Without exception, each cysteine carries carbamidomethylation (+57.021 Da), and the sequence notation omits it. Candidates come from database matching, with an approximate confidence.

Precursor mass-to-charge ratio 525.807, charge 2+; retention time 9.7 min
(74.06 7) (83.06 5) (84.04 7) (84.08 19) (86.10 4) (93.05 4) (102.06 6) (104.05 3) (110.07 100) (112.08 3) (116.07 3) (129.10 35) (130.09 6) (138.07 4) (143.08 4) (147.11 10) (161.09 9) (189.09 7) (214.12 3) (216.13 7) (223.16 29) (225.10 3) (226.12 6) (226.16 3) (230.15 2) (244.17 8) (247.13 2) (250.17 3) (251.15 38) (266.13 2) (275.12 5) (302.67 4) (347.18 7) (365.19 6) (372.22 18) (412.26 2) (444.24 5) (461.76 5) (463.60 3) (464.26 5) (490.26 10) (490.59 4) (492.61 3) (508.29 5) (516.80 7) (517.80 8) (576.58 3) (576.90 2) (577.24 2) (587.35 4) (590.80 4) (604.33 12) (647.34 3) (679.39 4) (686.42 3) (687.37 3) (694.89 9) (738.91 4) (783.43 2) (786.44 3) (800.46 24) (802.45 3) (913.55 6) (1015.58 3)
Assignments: {"147.11": "y1", "372.22": "y3", "587.35": "y5", "686.42": "y6", "800.46": "y7", "913.55": "y8", "251.15": "b2", "365.19": "b3", "464.26": "b4", "679.39": "b6", "129.10": "y1-H2O", "130.09": "y1-NH3", "783.43": "y7-NH3", "347.18": "b3-H2O", "444.24": "b8-NH3 2+", "223.16": "a2", "516.80": "prec-H2O 2+", "214.12": "internal NV", "216.13": "internal SK", "226.12": "internal PQ", "226.16": "internal KP", "412.26": "internal VSKP", "84.04": "imm Q-NH3", "84.08": "imm K-NH3", "86.10": "imm L/I", "110.07": "imm H"}
Peptide call: HLNVSKPQK
Reliability: very strong
PTMs: none; Formula: C46H79N15O13; Organism: Homo sapiens; Measured neutral mass: 1049.599 Da

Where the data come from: The sample derives from Homo sapiens. Conditions of this sample: strain: U2OS; treatment: untreated; time: 0 h; extract: His10-SUMO-2 conjugate purification (denaturing). Peptides were generated by digestion with trypsin. Peptides were fragmented with HCD.